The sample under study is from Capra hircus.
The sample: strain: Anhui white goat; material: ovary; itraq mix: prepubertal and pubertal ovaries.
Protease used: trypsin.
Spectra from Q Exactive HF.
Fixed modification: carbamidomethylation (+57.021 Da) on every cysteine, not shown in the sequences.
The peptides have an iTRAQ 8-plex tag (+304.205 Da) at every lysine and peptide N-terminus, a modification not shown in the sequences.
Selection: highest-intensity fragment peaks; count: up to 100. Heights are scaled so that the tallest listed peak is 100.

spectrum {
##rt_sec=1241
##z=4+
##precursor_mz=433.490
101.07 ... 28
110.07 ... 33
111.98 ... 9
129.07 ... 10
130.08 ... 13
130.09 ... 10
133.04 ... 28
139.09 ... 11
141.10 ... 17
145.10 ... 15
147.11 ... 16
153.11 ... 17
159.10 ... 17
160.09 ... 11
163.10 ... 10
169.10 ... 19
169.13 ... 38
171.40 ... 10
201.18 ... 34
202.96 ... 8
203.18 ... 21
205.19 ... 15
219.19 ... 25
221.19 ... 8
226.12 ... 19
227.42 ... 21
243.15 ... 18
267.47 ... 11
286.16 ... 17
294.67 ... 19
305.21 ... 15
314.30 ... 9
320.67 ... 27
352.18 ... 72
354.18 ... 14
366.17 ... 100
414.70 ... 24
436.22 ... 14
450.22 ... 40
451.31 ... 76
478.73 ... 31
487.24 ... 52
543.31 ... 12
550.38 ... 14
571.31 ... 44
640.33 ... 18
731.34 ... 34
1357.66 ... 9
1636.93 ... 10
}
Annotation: 451.31 -> y_1+; 550.38 -> y_2+; 571.31 -> b_2+; 286.16 -> b_2++; 731.34 -> b_3+; 366.17 -> b_3++; 414.70 -> b_4++; 450.22 -> b_5++; 478.73 -> b_6++; 543.31 -> a_2+; 226.12 -> internal-PAG; 354.18 -> internal-PAGQ; 101.07 -> immonium Q; 110.07 -> immonium H; 133.04 -> immonium C(cam)
Candidates, best first: {"EHCPAGQPVK": "99%"}
Modified residues: only the fixed ones; Elemental formula: C61[13C]14H123N21[15N]2O21S; Share of listed intensity explained: 45%; Order not fixed by the main ion series: E1-H2, Q7-P8